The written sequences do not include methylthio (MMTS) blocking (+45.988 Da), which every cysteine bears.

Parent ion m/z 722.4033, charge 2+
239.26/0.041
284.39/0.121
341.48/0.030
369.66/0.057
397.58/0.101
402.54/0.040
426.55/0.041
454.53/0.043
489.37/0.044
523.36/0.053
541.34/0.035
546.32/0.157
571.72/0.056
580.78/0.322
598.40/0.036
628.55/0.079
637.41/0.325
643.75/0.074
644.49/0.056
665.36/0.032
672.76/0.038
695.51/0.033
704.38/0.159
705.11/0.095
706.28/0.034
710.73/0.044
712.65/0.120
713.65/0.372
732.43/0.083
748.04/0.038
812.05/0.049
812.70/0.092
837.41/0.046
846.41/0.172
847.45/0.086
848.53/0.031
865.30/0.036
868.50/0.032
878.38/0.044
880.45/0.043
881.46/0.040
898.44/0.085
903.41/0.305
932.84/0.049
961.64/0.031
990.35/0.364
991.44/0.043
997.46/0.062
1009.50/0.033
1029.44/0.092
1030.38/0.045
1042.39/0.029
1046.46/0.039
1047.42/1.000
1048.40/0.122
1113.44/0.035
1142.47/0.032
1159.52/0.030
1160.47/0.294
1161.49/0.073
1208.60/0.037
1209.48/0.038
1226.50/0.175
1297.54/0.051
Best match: VAILGSGNWGSAIAK (0.99)
Calculated monoisotopic mass: 1442.7882 Da; Precursor error: +2.7 ppm; From protein: Glycerol-3-phosphate dehydrogenase [NAD(+)] (A0A7S5HG16); Species: Bemisia tabaci; Precursor neutral mass: 1442.792 Da
Interpreted peaks:
y11	1047.42
p-H2O 2+	713.65
y10	990.35
y13 2+	637.41
y12 2+	580.78
y9	903.41
y12	1160.47
b13	1226.50
y8	846.41
y6	546.32
y11 13C	1048.40
b3	284.39
y11-H2O	1029.44
y8 13C	847.45
b9	898.44
y7	732.43
y12 13C	1161.49
b6-H2O	523.36
b14	1297.54
y5	489.37
b9-H2O	880.45
y10 13C	991.44
b13-NH3	1209.48
b13-H2O	1208.60
b7	598.40
b12	1113.44
b6	541.34
y12-H2O	1142.47
b11	1042.39

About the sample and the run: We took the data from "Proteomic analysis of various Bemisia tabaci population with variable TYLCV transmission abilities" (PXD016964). Taxon: Bemisia tabaci. Conditions of this sample: material: whole adult insects; medium: cotton seedlings. The sample was digested using trypsin. The instrument used was LTQ Orbitrap Velos. Fragment tolerance: 0.5 m/z.